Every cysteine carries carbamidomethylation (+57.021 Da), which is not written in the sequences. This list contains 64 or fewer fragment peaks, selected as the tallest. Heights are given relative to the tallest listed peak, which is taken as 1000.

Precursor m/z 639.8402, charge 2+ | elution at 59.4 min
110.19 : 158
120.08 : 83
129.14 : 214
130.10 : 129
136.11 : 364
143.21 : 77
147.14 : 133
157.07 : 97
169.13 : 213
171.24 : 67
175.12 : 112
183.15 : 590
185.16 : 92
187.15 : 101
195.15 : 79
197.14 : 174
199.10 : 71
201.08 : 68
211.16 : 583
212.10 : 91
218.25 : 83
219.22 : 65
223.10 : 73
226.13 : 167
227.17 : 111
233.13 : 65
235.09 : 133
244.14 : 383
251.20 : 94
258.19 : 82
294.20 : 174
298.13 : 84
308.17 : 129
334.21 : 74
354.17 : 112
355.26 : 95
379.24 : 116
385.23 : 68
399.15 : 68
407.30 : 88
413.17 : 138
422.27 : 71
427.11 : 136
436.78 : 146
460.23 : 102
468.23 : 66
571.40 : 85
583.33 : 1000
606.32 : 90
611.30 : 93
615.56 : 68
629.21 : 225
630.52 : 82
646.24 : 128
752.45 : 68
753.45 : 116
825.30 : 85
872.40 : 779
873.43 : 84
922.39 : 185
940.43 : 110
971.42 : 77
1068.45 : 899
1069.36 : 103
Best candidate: LPPVPEWSEPK (99%)
Elemental formula: C61H91N13O17
Calculated mass: 1277.6656 Da
Peaks accounted for:
| m/z | ion |
|---|---|
| 129.14 | y1-H2O |
| 147.14 | y1 |
| 183.15 | a2 |
| 211.16 | b2 |
| 226.13 | y2-H2O |
| 244.14 | y2 |
| 308.17 | b3 |
| 379.24 | a4 |
| 407.30 | b4 |
| 436.78 | y7²⁺ |
| 460.23 | y4 |
| 583.33 | y10²⁺ |
| 646.24 | y5 |
| 872.40 | y7 |
| 873.43 | y7 13C |
| 971.42 | y8 |
| 1068.45 | y9 |
| 1069.36 | y9 13C |

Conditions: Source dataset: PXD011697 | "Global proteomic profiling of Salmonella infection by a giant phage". Source organism: Salmonella phage SPN3US. Protein digestion was performed with trypsin. For these measurements the instrument was Orbitrap Fusion Lumos. Fragment masses are of low resolution, good to about 0.5 m/z.